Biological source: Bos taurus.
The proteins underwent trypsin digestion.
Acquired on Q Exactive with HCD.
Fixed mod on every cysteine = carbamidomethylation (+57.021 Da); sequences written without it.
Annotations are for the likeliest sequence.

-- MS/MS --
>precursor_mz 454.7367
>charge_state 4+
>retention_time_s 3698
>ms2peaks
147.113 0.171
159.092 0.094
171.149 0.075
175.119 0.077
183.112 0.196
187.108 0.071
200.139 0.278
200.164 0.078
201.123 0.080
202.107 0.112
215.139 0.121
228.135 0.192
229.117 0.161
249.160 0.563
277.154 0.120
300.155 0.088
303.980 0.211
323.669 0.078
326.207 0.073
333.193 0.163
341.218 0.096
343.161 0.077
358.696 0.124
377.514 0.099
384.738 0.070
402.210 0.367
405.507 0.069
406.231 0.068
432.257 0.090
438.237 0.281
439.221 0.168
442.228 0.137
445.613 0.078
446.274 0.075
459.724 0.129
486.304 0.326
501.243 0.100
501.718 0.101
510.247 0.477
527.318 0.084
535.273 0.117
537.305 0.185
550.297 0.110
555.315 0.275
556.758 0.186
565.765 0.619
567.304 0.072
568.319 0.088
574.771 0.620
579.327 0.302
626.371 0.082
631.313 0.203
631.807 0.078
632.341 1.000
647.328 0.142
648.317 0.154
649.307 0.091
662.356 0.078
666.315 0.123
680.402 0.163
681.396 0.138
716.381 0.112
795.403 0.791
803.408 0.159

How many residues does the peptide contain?
Its length is 15 residues.

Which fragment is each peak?
147.113 is y1 +K, 432.257 is y3 +RE, 579.327 is y4 +F, 716.381 is y5 +H, 358.696 is y5²⁺, 803.408 is y6 +S, 402.210 is y6²⁺, 459.724 is y7²⁺ +D, 510.247 is y8²⁺ +T, 574.771 is y9²⁺ +E, 631.313 is y10²⁺ +L, 228.135 is b2 +QV, 341.218 is b3 +I, 555.315 is b5 +DV, 501.243 is y8-H2O²⁺, 565.765 is y9-H2O²⁺, 438.237 is b4-H2O, 439.221 is b4-NH3, 537.305 is b5-H2O, 200.139 is a2, 527.318 is a5, 201.123 is int ID-CO, 229.117 is int ID

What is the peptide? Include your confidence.
QVIDVLETDSHFREK (confidence 0.99)

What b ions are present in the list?
b2, b3 and b5.